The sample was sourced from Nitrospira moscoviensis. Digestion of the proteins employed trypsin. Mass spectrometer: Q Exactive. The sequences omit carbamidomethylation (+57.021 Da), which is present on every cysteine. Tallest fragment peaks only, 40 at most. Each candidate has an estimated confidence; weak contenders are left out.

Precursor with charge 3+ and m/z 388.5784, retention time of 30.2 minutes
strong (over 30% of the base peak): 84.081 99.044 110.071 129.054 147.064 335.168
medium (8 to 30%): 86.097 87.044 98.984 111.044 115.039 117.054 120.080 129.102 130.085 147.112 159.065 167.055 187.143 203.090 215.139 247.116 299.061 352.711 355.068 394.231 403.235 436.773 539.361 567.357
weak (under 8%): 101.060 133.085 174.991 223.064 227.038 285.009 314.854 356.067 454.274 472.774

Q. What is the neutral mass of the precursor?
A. The value is 1162.713 Da, the product of (m/z − 1.00728) and 3.

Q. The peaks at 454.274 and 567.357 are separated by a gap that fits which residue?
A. Spacing 113.083 -> leucine or isoleucine (L/I), residue mass 113.084.

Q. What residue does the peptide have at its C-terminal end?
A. Lysine, K.

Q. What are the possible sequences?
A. RPLSLHTLVK (confidence 0.99)

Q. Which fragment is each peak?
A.
m/z 147.112: y1
m/z 454.274: b4
m/z 567.357: b5
m/z 352.711: b6++
m/z 403.235: b7++
m/z 129.102: y1-H2O
m/z 130.085: y1-NH3
m/z 394.231: b7-H2O++
m/z 539.361: a5
m/z 84.081: immonium K-NH3
m/z 86.097: immonium L/I
m/z 110.071: immonium H

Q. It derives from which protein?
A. histidine kinase (NITMOv2_0173, A0A0K2G6N9), residues 628 to 637.

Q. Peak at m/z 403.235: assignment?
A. The ion at m/z 403.235 is b7++, corresponding to the first 7 residues (RPLSLHT), charge 2+.